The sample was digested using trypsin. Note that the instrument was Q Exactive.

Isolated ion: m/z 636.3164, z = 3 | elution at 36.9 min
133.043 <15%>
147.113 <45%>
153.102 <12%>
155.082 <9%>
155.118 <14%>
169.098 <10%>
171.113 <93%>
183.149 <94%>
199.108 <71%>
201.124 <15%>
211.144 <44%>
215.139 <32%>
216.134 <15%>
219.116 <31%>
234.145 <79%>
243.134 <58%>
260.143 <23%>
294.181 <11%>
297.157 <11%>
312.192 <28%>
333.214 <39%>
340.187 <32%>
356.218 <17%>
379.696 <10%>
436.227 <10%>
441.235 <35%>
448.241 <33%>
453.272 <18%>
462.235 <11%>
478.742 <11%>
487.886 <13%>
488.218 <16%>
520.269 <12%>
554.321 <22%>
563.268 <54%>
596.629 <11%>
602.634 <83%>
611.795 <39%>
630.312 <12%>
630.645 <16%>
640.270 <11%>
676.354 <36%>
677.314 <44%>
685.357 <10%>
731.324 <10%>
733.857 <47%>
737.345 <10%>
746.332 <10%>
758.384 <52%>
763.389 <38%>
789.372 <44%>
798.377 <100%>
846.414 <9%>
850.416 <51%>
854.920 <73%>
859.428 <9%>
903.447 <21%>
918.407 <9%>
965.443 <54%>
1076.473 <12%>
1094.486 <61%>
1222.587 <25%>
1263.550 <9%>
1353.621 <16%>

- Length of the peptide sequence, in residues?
  Number of residues: 17.

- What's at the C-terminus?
  K, lysine.

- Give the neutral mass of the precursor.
  Evaluating 3 × (m/z − 1.00728) gives 1905.927 Da.

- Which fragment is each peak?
  147.113 y1; 234.145 y2; 333.214 y3; 448.241 y4; 563.268 y5; 676.354 y6; 763.389 y7; 850.416 y8; 965.443 y9; 1094.486 y10; 1222.587 y11; 611.795 y11++; 1353.621 y12; 677.314 y12++; 733.857 y13++; 798.377 y14++; 854.920 y15++; 903.447 y16++; 602.634 y16+++; 199.108 b2; 312.192 b3; 441.235 b4; 554.321 b5; 685.357 b6; 216.134 y2-H2O; 1076.473 y10-H2O; 789.372 y14-H2O++; 846.414 y15-NH3++; 294.181 b3-H2O; 171.113 a2; 630.312 parent-H2O+++; 630.645 parent-NH3+++; 183.149 PI-CO internal; 201.124 SI internal; 211.144 PI internal; 215.139 IE-CO internal; 243.134 IE internal; 260.143 MK internal; 340.187 PIE internal; 356.218 IEI internal; 453.272 PIEI internal

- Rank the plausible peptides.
  1. TPIEIMKEDSSIDDVSK (confidence 99%)